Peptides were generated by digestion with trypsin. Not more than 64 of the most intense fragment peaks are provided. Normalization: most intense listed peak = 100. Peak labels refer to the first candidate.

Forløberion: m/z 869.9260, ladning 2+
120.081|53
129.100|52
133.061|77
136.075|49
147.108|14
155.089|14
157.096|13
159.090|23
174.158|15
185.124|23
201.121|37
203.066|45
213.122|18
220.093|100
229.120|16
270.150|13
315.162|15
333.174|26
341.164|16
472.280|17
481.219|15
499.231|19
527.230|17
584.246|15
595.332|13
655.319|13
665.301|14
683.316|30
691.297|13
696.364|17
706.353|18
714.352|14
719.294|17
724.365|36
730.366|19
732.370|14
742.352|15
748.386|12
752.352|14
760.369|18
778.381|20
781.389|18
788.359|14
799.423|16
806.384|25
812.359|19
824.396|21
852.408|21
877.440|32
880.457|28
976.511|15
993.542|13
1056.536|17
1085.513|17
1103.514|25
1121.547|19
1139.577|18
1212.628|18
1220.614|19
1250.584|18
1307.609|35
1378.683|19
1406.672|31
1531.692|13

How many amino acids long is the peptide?
Residues: 16.

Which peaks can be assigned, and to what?
ion	m/z
y1 +N	133.061
y2 +S	220.093
y3 +L	333.174
y9	1056.536
y11 +GV	1212.628
y13++ +PW	748.386
b5	527.230
b6 +G	584.246
b7 +V	683.316
b8 +E	812.359
b10 +KY	1103.514
b11 +F	1250.584
b12 +G	1307.609
b13 +V	1406.672
y2-NH3	203.066
y3-H2O	315.162
y7-H2O	781.389
b7-H2O	665.301
b10-H2O	1085.513
a5	499.231
a7	655.319
a13	1378.683
internal-GV	157.096
internal-LS	201.121
internal-VE	229.120
imm F	120.081
imm Y	136.075
imm W	159.090

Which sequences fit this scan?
{"ADGPWGVEKYFGVLSN": 0.99}

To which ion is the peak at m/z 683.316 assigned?
m/z 683.316 = b7; the first 7 residues (ADGPWGV), charge 1+.

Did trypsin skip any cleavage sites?
No cut occurred after K9, so the count is 1.

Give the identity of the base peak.
m/z 220.093 is identified as y2, representing the last 2 residues (SN), charge 1+.

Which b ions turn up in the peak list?
b5, b6, b7, b8, b10, b11, b12 and b13.